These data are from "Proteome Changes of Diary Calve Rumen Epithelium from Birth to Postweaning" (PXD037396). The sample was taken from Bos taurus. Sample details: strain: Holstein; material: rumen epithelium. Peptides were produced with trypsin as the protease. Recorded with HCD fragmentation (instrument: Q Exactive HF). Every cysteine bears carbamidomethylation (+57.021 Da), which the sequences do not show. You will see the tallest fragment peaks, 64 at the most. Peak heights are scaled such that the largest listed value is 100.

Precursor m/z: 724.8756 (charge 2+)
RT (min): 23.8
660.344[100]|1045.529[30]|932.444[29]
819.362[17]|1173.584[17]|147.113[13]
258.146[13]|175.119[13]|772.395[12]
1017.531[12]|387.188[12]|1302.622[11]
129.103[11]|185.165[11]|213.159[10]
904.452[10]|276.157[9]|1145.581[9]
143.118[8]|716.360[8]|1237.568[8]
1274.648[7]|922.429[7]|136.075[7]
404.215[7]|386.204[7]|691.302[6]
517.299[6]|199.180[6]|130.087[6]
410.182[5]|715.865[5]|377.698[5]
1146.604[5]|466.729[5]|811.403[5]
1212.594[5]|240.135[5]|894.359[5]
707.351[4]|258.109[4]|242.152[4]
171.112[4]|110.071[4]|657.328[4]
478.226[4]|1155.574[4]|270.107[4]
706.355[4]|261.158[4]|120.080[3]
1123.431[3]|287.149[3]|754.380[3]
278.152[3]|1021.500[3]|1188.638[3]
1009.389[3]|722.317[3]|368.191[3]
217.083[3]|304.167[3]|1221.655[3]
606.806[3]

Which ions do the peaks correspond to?
120.080 [immonium F]; 129.103 [y1-18]; 130.087 [y1-17]; 147.113 [y1]; 242.152 [int(QL)]; 258.109 [int(EQ)]; 258.146 [y2-18]; 276.157 [y2]; 287.149 [b2-17]; 386.204 [y3-18]; 387.188 [y3-17]; 404.215 [y3]; 410.182 [b6^2]; 466.729 [b7^2]; 517.299 [y4]; 691.302 [b5]; 715.865 [p-18^2]; 716.360 [p-17^2]; 819.362 [b6]; 904.452 [a7]; 932.444 [b7]; 1017.531 [a8]; 1045.529 [b8]; 1145.581 [y9]; 1155.574 [b9-18]; 1173.584 [b9]; 1302.622 [b10]

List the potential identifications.
  FREEEQLLQEK - 99%

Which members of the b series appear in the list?
b5, b6, b7, b8, b9 and b10.

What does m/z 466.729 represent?
m/z 466.729, ion b7^2, the first 7 residues (FREEEQL), charge 2+.

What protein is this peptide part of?
Trichohyalin (TCHH, A0A3Q1LZM5), residues 963 to 973.

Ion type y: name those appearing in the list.
y1, y2, y3, y4 and y9.